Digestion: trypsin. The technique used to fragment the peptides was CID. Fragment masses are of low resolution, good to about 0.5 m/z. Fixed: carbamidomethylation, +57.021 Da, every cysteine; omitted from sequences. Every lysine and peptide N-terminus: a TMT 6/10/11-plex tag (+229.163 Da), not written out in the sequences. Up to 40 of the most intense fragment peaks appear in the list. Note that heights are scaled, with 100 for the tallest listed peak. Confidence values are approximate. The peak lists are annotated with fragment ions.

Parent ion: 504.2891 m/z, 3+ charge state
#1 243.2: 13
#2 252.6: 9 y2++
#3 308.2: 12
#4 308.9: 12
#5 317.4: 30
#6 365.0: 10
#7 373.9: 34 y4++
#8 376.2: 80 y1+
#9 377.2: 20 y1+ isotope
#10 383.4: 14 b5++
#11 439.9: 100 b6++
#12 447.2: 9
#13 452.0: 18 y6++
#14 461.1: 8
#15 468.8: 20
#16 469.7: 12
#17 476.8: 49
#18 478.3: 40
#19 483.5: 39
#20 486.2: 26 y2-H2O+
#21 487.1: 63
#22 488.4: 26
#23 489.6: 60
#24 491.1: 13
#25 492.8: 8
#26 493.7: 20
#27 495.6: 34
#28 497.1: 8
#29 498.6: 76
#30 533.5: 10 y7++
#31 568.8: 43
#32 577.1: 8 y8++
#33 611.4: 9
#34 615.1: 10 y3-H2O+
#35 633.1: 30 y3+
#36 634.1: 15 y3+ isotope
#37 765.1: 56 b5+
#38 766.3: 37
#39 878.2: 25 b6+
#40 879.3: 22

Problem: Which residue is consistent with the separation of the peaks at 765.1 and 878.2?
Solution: The distance between the peaks is 113.1, which fits the residue mass of leucine or isoleucine (L/I), 113.1.

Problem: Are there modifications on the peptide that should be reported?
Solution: No, none to report.

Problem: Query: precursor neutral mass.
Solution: 1509.845 Da, obtained as 3 × (m/z − 1.00728).

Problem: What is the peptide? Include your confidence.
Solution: ESYGVIEQK
Match confidence: 0.99
Alternatives: none found

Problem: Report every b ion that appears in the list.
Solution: b5 and b6.

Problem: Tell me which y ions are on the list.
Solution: y1, y2, y3, y4, y6, y7 and y8.

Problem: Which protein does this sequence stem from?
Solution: Hect domain and RLD 3 (Herc3, A6H6S0), residues 862 to 870 (shared; other genes: 1).

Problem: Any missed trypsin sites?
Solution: There are none.